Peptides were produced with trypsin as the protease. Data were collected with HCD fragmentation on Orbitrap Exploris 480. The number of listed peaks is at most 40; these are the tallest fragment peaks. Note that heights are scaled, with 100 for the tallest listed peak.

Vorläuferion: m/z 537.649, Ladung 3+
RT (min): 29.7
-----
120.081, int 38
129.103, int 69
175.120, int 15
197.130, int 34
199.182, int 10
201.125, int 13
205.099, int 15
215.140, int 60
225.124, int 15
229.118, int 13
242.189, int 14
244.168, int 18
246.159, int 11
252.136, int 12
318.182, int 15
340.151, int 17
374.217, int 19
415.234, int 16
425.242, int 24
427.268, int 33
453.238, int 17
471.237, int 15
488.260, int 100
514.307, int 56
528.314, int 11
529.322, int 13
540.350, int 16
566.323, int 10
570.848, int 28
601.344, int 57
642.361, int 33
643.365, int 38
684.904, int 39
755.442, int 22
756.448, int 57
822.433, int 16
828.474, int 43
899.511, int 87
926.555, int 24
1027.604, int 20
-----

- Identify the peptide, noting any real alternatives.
  ELDIIKAGGLLNQAR (99%)

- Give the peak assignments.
  488.260 y4; 899.511 y9; 215.140 a2; 601.344 y5; 514.307 y10(2+); 828.474 y8; 684.904 y13(2+); 570.848 y11(2+); 1027.604 y10; 374.217 y3; 453.238 b4-H2O; 340.151 b3-H2O; 225.124 b2-H2O; 175.120 y1; 242.189 int. IK; 229.118 int. LD; 201.125 int. LD-CO; 246.159 y2; 566.323 b5-H2O